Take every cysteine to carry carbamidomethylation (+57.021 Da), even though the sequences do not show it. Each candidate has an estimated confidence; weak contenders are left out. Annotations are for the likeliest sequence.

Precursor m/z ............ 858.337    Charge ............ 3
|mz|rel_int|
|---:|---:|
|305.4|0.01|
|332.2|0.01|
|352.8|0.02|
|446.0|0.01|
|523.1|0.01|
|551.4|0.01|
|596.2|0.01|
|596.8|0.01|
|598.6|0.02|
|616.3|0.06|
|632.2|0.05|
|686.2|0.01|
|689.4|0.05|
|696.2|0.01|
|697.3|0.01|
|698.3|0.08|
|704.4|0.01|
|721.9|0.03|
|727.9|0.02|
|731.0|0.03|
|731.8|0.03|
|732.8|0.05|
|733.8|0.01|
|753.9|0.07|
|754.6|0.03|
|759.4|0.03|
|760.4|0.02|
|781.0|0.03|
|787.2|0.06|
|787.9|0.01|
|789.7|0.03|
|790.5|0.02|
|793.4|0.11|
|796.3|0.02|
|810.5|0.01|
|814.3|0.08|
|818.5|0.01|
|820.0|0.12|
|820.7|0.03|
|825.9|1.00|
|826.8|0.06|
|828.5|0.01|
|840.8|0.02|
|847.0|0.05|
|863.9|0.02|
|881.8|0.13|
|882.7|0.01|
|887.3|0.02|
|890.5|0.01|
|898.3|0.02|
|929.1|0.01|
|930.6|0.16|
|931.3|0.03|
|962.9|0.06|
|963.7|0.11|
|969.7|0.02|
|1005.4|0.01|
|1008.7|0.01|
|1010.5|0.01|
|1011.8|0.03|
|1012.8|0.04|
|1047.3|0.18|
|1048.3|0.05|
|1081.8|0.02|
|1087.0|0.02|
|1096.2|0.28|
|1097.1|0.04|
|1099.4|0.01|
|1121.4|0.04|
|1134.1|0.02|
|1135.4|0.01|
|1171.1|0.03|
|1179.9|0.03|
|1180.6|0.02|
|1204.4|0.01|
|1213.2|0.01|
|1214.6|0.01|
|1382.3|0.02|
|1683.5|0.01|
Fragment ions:
616.3,b6-H3PO4+
632.2,y13++
689.4,y14++
732.8,y15++
789.7,y16++
793.4,b15-H3PO4++
825.9,prec-H3PO4+++
847.0,y17++
881.8,y18-H3PO4++
898.3,b8-H3PO4+
930.6,y18++
962.9,y19-H3PO4++
963.7,b18++
1011.8,y19++
1047.3,y20++ or y21-H3PO4++
1087.0,y21-H2O++
1096.2,y21++
What it could be:
  TNS(+79.97)PAYS(+79.97)DISDAGEDGEGKVDSAK (prob. 0.70)
  T(+79.97)NSPAYS(+79.97)DISDAGEDGEGKVDSAK (prob. 0.20)
  TNS(+79.97)PAYSDIS(+79.97)DAGEDGEGKVDSAK (prob. 0.05)
These differ only in where the modification sits.

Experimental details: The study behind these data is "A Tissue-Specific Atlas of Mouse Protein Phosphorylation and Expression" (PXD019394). Species sampled: Mus musculus. Sample conditions: run type: fraction series; material: testis; extract: phosphopeptides, SCX-IMAC enrichment; fraction: 5. Proteolysis: trypsin. Fragmentation was carried out by CID, with LTQ Orbitrap as the instrument. MS2 resolution: low (0.5 m/z tolerance).